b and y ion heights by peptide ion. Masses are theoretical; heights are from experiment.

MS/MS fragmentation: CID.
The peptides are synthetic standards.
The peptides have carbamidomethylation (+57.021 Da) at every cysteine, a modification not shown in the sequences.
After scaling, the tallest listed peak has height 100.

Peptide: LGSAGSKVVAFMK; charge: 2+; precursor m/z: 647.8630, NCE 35
[258.145] 8 (b3)
[278.153] 25 (y2)
[386.203] 4 (b5)
[425.222] 25 (y3)
[435.756] 8 (b10^2+)
[455.265] 17 (y8^2+)
[473.235] 8 (b6)
[483.776] 8 (y9^2+)
[496.259] 38 (y4)
[519.294] 38 (y10^2+)
[562.810] 58 (y11^2+)
[591.321] 100 (y12^2+)
[595.327] 38 (y5)
[601.330] 17 (b7)
[694.396] 38 (y6)
[700.399] 17 (b8)
[799.467] 29 (b9)
[822.491] 25 (y7)
[870.504] 42 (b10)
[909.523] 29 (y8)
[966.544] 67 (y9)
[1017.573] 62 (b11)
[1037.581] 12 (y10)
[1124.613] 8 (y11)
[1148.613] 38 (b12)
[1181.635] 4 (y12)

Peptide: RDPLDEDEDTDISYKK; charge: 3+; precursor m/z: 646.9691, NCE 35
[185.098] 1 (b3^2+)
[272.135] 27 (b2)
[275.208] 8 (y2)
[299.153] 1 (b5^2+)
[319.697] 20 (y5^2+)
[363.674] 2 (b6^2+)
[369.188] 5 (b3)
[377.211] 3 (y6^2+)
[421.188] 4 (b7^2+)
[427.735] 40 (y7^2+)
[438.271] 15 (y3)
[482.272] 52 (b4)
[485.709] 27 (b8^2+)
[525.303] 70 (y4)
[543.223] 3 (b9^2+)
[549.769] 41 (y9^2+)
[593.747] 19 (b10^2+)
[597.299] 100 (b5)
[607.283] 30 (y10^2+)
[638.387] 50 (y5)
[651.260] 2 (b11^2+)
[671.804] 32 (y11^2+)
[707.802] 2 (b12^2+)
[726.342] 56 (b6)
[729.318] 5 (y12^2+)
[751.318] 6 (b13^2+)
[753.414] 42 (y6)
[785.860] 1 (y13^2+)
[834.386] 47 (y14^2+)
[841.369] 85 (b7)
[854.462] 44 (y7)
[891.899] 4 (y15^2+)
[896.897] 6 (b15^2+)
[969.489] 46 (y8)
[970.411] 54 (b8)
[1085.438] 31 (b9)
[1098.531] 11 (y9)
[1186.486] 3 (b10)
[1213.558] 6 (y10)
[1301.513] 28 (b11)
[1342.601] 1 (y11)
[1414.597] 3 (b12)
[1501.629] 1 (b13)
[1664.692] 3 (b14)

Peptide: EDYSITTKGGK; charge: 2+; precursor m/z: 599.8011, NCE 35
[245.077] 2 (b2)
[261.156] 3 (y3)
[389.251] 1 (y4)
[396.235] 1 (y8^2+)
[477.766] 25 (y9^2+)
[490.298] 4 (y5)
[535.280] 5 (y10^2+)
[591.346] 100 (y6)
[704.430] 7 (y7)
[791.462] 10 (y8)
[954.525] 3 (y9)
[1052.490] 1 (b10)

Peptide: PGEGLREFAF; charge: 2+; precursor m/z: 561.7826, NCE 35
[166.086] 8 (y1)
[237.123] 9 (y2)
[284.124] 19 (b3)
[305.669] 8 (b6^2+)
[341.146] 8 (b4)
[370.190] 9 (b7^2+)
[384.192] 8 (y3)
[420.224] 4 (y7^2+)
[443.725] 42 (b8^2+)
[454.230] 13 (b5)
[479.243] 100 (b9^2+)
[484.745] 2 (y8^2+)
[610.331] 15 (b6)
[669.336] 26 (y5)
[739.373] 17 (b7)
[782.420] 9 (y6)
[839.441] 36 (y7)
[886.442] 36 (b8)
[957.479] 49 (b9)
[968.484] 21 (y8)
[1025.505] 32 (y9)